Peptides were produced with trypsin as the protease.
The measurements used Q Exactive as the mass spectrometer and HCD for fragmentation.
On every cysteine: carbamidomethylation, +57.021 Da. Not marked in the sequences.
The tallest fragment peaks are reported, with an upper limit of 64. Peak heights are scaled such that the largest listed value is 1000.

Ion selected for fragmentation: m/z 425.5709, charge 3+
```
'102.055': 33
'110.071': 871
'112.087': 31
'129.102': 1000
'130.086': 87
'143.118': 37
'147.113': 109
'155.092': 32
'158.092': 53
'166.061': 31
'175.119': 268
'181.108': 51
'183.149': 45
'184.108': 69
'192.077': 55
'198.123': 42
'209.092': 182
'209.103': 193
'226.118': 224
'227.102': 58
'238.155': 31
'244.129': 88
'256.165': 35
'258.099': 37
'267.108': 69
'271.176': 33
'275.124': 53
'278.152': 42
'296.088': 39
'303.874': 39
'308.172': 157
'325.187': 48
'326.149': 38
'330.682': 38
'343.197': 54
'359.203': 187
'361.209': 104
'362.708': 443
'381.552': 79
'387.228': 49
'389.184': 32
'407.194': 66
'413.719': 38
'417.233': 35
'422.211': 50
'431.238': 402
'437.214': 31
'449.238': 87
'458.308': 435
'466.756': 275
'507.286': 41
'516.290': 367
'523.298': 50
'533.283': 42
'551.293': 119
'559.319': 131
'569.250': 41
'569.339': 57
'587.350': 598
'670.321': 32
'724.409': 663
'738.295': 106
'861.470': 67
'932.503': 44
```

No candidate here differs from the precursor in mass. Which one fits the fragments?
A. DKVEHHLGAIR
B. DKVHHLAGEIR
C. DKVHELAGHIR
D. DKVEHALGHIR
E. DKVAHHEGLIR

E
Matched b and y fragment ions: 6 for A, 6 for B, 6 for C, 6 for D and 13 for E.

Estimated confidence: secure, 99%
What each peak is:
ion	m/z
immonium E	102.06
immonium H	110.07
immonium R-NH3	112.09
y1-NH3	158.09
y1	175.12
int. AH-CO	181.11
int. AH	209.10
b2-H2O	226.12
b2-NH3	227.10
b2	244.13
int. HE	267.11
y2-NH3	271.18
int. HH	275.12
int. VAH	308.17
b3-H2O	325.19
b3	343.20
y6++	362.71
y10+++	387.23
y7++	431.24
int. HEGL	437.21
y4	458.31
y8++	466.76
y9-H2O++	507.29
y9++	516.29
a5	523.30
b5-H2O	533.28
b5	551.29
y5-H2O	569.34
y5	587.35
y6	724.41
y7	861.47
y8	932.50